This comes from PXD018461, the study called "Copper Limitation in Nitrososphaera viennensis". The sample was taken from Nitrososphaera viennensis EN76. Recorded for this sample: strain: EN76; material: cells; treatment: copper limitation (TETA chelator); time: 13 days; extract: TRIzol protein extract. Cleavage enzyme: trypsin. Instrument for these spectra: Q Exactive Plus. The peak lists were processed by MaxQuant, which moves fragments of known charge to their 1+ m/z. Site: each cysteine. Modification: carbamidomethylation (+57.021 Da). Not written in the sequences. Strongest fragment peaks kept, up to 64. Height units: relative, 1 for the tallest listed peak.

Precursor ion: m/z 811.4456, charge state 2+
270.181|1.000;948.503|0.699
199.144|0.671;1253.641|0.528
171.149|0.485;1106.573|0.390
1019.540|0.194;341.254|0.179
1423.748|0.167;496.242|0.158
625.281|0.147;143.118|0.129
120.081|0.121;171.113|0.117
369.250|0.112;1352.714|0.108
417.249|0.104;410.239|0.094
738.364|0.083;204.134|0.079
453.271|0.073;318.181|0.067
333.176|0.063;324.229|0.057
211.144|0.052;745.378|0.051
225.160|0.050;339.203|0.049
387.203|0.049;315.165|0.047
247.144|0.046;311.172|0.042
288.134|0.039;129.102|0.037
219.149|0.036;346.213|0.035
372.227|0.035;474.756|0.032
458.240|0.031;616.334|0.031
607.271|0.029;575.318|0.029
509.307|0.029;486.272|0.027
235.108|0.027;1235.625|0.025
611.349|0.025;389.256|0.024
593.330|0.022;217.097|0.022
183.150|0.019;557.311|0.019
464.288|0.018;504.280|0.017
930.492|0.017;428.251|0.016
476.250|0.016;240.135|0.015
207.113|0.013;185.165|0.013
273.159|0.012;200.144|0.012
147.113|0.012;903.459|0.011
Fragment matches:
  270.181 b3
  948.503 y8
  199.144 b2
  1253.641 y11
  171.149 a2
  1106.573 y10
  1019.540 y9
  341.254 a4
  1423.748 y13
  496.242 y4
  625.281 y5
  143.118 internal VA-CO
  120.081 imm. F
  171.113 internal VA
  369.250 b4
  1352.714 y12
  417.249 internal VAVF
  738.364 y6
  204.134 y2
  453.271 internal PLIE
  318.181 internal AVF
  333.176 y3
  324.229 internal PLI
  211.144 internal PL
  745.378 internal PLIEYE
  315.165 y3-H2O
  247.144 internal VF
  129.102 y1-H2O
  219.149 internal VF-CO
  474.756 y8^2
  616.334 internal PLIEY
  607.271 y5-H2O
  235.108 internal FS
  1235.625 y11-H2O
  217.097 internal FS-H2O
  183.150 internal PL-CO
  930.492 y8-H2O
  207.113 internal FS-CO
  147.113 y1
Suggested sequence: VVAVFSAPLIEYEGK
Assignment confidence: secure, 99%
Modified residues: none
Precursor mass error: +0.2 ppm
Matched intensity: 90%
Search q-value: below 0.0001
Measured neutral mass: 1620.877 Da